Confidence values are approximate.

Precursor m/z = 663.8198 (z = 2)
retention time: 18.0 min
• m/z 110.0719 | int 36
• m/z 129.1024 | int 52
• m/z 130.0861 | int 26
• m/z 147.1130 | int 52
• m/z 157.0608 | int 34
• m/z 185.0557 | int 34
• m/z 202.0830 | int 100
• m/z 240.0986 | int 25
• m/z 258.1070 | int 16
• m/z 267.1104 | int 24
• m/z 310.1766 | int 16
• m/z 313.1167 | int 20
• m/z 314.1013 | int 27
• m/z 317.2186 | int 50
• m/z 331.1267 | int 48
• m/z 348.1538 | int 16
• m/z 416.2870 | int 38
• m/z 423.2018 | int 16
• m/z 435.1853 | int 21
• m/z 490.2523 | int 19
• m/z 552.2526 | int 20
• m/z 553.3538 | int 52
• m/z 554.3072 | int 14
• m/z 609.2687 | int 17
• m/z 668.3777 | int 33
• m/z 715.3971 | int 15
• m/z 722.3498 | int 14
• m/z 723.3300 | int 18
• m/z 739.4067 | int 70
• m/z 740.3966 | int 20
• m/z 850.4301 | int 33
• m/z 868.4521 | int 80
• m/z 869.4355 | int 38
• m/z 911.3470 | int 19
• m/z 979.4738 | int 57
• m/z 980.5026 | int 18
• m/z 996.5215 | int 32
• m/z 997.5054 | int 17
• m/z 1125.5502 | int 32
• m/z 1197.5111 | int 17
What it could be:
1. SNEQEADHVGIK	99%
Modified residues: none | Chemical formula: C54H87N17O22 | Theoretical neutral mass: 1325.6212 Da | Matched intensity: 75% | Cleavages seen: 9 of 11 | Neutral mass: 1325.625 Da
Annotated peaks:
• m/z 110.0719 | int 36 | annotation H immonium
• m/z 129.1024 | int 52 | annotation y1-H2O
• m/z 130.0861 | int 26 | annotation y1-NH3
• m/z 147.1130 | int 52 | annotation y1
• m/z 157.0608 | int 34 | annotation none
• m/z 185.0557 | int 34 | annotation b2-NH3
• m/z 202.0830 | int 100 | annotation b2
• m/z 240.0986 | int 25 | annotation int(EQ-H2O)
• m/z 258.1070 | int 16 | annotation int(EQ)
• m/z 267.1104 | int 24 | annotation none
• m/z 310.1766 | int 16 | annotation none
• m/z 313.1167 | int 20 | annotation b3-H2O
• m/z 314.1013 | int 27 | annotation b3-NH3
• m/z 317.2186 | int 50 | annotation y3
• m/z 331.1267 | int 48 | annotation b3
• m/z 348.1538 | int 16 | annotation none
• m/z 416.2870 | int 38 | annotation y4
• m/z 423.2018 | int 16 | annotation int(ADHV)
• m/z 435.1853 | int 21 | annotation none
• m/z 490.2523 | int 19 | annotation y9-NH3^2+
• m/z 552.2526 | int 20 | annotation none
• m/z 553.3538 | int 52 | annotation y5
• m/z 554.3072 | int 14 | annotation none
• m/z 609.2687 | int 17 | annotation none
• m/z 668.3777 | int 33 | annotation y6
• m/z 715.3971 | int 15 | annotation none
• m/z 722.3498 | int 14 | annotation none
• m/z 723.3300 | int 18 | annotation none
• m/z 739.4067 | int 70 | annotation y7
• m/z 740.3966 | int 20 | annotation none
• m/z 850.4301 | int 33 | annotation y8-H2O
• m/z 868.4521 | int 80 | annotation y8
• m/z 869.4355 | int 38 | annotation none
• m/z 911.3470 | int 19 | annotation b8
• m/z 979.4738 | int 57 | annotation y9-NH3
• m/z 980.5026 | int 18 | annotation none
• m/z 996.5215 | int 32 | annotation y9
• m/z 997.5054 | int 17 | annotation none
• m/z 1125.5502 | int 32 | annotation y10
• m/z 1197.5111 | int 17 | annotation none

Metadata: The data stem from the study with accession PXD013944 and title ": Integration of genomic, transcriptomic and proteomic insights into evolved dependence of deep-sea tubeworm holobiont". Conditions of this sample: organism: Paraescarpia echinospica with endosymbiont; material: trophosome; setting: deep-sea cold seep. Peptides were produced with trypsin as the protease. Instrument for these spectra: LTQ Orbitrap.